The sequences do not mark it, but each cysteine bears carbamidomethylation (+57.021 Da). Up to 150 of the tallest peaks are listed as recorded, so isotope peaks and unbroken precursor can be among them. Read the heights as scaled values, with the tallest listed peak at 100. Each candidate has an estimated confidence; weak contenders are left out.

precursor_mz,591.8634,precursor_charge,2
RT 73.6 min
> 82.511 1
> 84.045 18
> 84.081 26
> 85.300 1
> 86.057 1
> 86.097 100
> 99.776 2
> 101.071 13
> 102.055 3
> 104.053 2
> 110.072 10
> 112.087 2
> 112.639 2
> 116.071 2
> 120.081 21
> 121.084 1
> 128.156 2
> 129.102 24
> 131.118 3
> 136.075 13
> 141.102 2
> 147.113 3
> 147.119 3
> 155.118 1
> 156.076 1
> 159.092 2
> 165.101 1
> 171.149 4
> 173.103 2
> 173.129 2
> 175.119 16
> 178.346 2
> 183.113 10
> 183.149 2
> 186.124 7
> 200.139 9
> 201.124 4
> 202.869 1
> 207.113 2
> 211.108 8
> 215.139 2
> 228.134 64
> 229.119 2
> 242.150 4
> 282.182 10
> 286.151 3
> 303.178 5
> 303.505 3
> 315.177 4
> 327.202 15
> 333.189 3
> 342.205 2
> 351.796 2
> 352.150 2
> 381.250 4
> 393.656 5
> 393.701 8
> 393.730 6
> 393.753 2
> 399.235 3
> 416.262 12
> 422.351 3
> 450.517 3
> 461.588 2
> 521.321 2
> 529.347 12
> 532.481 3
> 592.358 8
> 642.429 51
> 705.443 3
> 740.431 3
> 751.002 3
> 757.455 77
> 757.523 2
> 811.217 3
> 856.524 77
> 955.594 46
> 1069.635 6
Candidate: LNVVDLLLQR, firm
Molecular formula: C53H95N15O15; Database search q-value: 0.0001; Observed mass: 1181.712 Da; Order not fixed by the main ion series: none
Fragment annotation: 175.119 (y1 +R), 303.178 (y2 +Q), 416.262 (y3 +L), 529.347 (y4 +L), 642.429 (y5 +L), 757.455 (y6 +D), 856.524 (y7 +V), 955.594 (y8 +V), 1069.635 (y9 +N), 228.134 (b2 +LN), 327.202 (b3 +V), 286.151 (y2-NH3), 399.235 (y3-NH3), 740.431 (y6-NH3), 211.108 (b2-NH3), 200.139 (a2), 201.124 (int(DL-CO)), 229.119 (int(DL)), 242.150 (int(LQ)), 342.205 (int(DLL)), 84.045 (immonium Q-NH3), 86.097 (immonium L/I), 101.071 (immonium Q), 112.087 (immonium R-NH3)

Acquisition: Biological source: Schistosoma mansoni. Peptides were generated by digestion with trypsin.